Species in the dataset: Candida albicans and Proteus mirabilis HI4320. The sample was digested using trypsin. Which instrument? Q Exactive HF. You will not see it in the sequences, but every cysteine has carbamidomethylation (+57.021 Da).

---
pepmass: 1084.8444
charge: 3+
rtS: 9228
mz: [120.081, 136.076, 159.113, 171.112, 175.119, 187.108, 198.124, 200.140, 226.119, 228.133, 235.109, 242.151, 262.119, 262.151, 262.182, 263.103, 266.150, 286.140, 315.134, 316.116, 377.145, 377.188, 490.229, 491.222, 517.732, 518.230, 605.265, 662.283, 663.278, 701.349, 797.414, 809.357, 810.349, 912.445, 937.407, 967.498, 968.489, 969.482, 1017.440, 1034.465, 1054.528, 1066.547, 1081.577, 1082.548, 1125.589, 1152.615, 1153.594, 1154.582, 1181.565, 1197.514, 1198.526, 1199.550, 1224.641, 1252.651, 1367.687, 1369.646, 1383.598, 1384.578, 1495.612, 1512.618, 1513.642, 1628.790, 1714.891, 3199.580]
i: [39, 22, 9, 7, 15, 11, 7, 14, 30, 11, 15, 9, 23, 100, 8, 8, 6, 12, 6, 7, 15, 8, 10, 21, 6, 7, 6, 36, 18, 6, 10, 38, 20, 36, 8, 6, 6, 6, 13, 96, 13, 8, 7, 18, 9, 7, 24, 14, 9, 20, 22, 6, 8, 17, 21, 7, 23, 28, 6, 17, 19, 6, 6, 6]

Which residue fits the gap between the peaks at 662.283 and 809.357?
It works out to 147.074, which fits phenylalanine (F) (residue mass 147.068).

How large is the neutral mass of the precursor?
A neutral mass of 3251.511 Da follows from (m/z − 1.00728) × 3.

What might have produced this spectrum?
VSPIRDENGLAVDFNIEGEYPQFGNNDSR (high)

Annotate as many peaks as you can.
120.08 = imm. F, 136.08 = imm. Y, 159.11 = a(2), 171.11 = GL internal, 175.12 = y(1), 187.11 = b(2), 198.12 = PQ-CO internal, 200.14 = NI-CO internal, 226.12 = PQ internal, 228.13 = NI internal, 235.11 = DF-CO internal, 242.15 = GLA internal, 262.12 = FN internal, 262.15 = y(2), 263.10 = DF internal, 266.15 = b(3)-H2O, 286.14 = AVD internal, 316.12 = EGE internal, 377.15 = DFN internal, 490.23 = DFNI internal, 491.22 = y(4), 517.73 = y(9)++, 518.23 = y(9)++ M+1, 605.27 = y(5), 662.28 = y(6), 797.41 = b(7), 809.36 = y(7), 937.41 = y(8), 968.49 = b(9), 1017.44 = y(9)-NH3, 1034.47 = y(9), 1081.58 = b(10), 1152.62 = b(11), 1197.51 = y(10), 1198.53 = y(10) M+1, 1383.60 = y(12), 1495.61 = y(13)-NH3, 1512.62 = y(13)

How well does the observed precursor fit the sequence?
Compared with the calculated m/z (1084.8446), the error amounts to -0.2 ppm.

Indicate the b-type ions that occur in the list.
b2, b7, b9, b10 and b11.

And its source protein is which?
Formate acetyltransferase (pflB, B4EV98, Proteus mirabilis), residues 545 to 573.